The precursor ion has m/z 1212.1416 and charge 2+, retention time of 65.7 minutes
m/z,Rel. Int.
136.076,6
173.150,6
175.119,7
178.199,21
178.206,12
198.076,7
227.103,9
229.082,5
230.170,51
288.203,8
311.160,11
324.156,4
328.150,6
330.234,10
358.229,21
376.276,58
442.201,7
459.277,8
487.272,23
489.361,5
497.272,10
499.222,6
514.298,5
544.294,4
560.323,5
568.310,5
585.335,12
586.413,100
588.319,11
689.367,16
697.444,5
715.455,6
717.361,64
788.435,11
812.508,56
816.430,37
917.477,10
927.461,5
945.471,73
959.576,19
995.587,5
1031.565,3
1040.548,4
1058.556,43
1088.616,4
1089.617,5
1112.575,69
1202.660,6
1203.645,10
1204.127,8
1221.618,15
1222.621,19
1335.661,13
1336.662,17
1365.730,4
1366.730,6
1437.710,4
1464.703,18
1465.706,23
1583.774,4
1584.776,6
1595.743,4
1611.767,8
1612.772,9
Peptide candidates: {"(tmt)-QETEVELYNEFPEPIK(tmt)": 0.99}
PTMs: a TMT 6/10/11-plex tag on the N-terminus and a TMT 6/10/11-plex tag on K16 | Chemical formula: C105[13C]8H173N21[15N]2O35 | Monoisotopic mass: 2422.2674 Da | Error: +0.5 ppm | Cleavages seen: 15 of 15 | Protein match: Ras-related protein Rab-7a (Rab7a, P51150) | Taxon: Mus musculus | Neutral mass: 2422.269 Da
Matched peaks: 376.28 (y1); 489.36 (y2); 586.41 (y3); 715.46 (y4); 812.51 (y5); 959.58 (y6); 1088.62 (y7); 1202.66 (y8); 1365.73 (y9); 358.23 (b1); 487.27 (b2); 588.32 (b3); 717.36 (b4); 816.43 (b5); 945.47 (b6); 1058.56 (b7); 1221.62 (b8); 1335.66 (b9); 1464.70 (b10); 1611.77 (b11); 697.44 (y4-18); 927.46 (b6-18); 1040.55 (b7-18); 330.23 (a1); 459.28 (a2); 560.32 (a3); 689.37 (a4); 788.44 (a5); 917.48 (a6); 1583.77 (a11); 227.10 (int. PE); 324.16 (int. PEP); 136.08 (Y immonium); 230.17 (intact tag); 1089.62 (y7 13C); 1222.62 (b8 13C); 1336.66 (b9 13C); 1366.73 (y9 13C); 1465.71 (b10 13C); 1584.78 (a11 13C); 1612.77 (b11 13C)

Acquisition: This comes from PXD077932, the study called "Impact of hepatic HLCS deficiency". The biological source of the sample is Mus musculus. The sample: run type: fraction series; material: liver; genotype: Hlcs floxed; time: 24 h fasted; tmt mix: eGFP-injected control and iCre-injected Hlcs liver knockout; fraction: 19. Proteins were cut into peptides with trypsin. The peptide ions were fragmented by HCD; the mass spectrometer was Orbitrap Fusion Lumos.